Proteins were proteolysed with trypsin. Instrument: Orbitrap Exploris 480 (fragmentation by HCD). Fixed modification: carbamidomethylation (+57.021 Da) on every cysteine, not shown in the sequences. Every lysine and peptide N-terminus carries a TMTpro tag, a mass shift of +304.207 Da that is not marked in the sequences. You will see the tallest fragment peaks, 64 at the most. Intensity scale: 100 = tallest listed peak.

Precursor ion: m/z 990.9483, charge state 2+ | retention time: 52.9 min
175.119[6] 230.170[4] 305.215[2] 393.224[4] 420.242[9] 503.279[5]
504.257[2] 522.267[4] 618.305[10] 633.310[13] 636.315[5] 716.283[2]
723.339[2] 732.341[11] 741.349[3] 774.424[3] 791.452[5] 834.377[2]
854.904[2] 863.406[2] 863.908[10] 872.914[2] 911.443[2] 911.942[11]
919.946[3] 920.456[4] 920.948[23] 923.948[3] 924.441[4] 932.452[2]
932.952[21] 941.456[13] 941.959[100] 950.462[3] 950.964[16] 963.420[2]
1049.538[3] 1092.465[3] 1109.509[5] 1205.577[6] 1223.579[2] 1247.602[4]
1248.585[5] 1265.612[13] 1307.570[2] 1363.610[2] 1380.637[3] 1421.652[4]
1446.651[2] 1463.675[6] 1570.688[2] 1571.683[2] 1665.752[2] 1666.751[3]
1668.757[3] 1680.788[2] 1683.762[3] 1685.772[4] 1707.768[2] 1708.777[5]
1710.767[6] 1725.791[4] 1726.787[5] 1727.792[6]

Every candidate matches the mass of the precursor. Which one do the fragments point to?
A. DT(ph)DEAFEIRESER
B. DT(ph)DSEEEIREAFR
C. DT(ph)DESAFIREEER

The answer is B.

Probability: 99%
Ion assignments: y1 175.119 | y3 393.224 | y4 522.267 | y6 791.452 | y8 1049.538 | y10 1265.612 | y10(2+) 633.310 | y11 1380.637 | b1 420.242 | b3 716.283 | y4-H2O 504.257 | y6-NH3 774.424 | y10-H2O 1247.602 | y10-NH3 1248.585 | y11-NH3 1363.610 | y12-H3PO4 1463.675 | y12-H3PO4(2+) 732.341 | b2-H3PO4 503.279 | b3-H3PO4 618.305 | b5-H3PO4 834.377 | b6-H3PO4 963.420 | b7-H3PO4 1092.465 | b12-H3PO4(2+) 854.904 | prec-H3PO4(2+) 941.959 | whole tag 305.215